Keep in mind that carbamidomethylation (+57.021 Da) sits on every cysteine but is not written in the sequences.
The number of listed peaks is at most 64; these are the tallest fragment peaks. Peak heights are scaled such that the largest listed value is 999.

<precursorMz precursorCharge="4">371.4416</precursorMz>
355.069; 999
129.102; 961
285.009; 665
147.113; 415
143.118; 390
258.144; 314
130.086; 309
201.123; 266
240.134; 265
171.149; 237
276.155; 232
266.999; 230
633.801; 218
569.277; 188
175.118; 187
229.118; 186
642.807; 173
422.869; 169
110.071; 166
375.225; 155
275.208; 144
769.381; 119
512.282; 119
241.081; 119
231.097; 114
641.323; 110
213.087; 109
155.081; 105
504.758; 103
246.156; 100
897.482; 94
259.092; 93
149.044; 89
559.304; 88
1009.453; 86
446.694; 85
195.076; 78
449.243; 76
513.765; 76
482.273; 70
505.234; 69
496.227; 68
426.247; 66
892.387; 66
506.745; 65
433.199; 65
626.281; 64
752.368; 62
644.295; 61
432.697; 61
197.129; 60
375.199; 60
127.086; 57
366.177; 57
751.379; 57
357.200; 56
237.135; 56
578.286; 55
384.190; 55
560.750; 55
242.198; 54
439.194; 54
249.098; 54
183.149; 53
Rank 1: VVEEEKQEHVEK (firm)
Mods: none
Formula: C63H103N17O24
Explained intensity: 42%
Bonds covered: 10 of 11
Protein: Microtubule-actin cross-linking factor 1, isoforms 1/2/3/4/5 (MACF1, Q9UPN3)
Residues: 1419-1430
Residues the ladder does not order: none
Peak labels:
y1+ +K 147.113
y2+ +E 276.155
y3+ +V 375.225
y4+ +H 512.282
y5+ +E 641.323
y6+ +Q 769.381
y7+ +K 897.482
y7++ 449.243
y8++ +E 513.765
y9++ +E 578.286
y10++ +E 642.807
y1-H2O+ 129.102
y1-NH3+ 130.086
y2-H2O+ 258.144
y6-H2O+ 751.379
y8-H2O++ 504.758
y9-H2O++ 569.277
y10-H2O++ 633.801
a2+ 171.149
EHV internal 366.177
imm H 110.071

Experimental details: Origin (species): Homo sapiens. Digestion enzyme: trypsin. The technique used to fragment the peptides was HCD.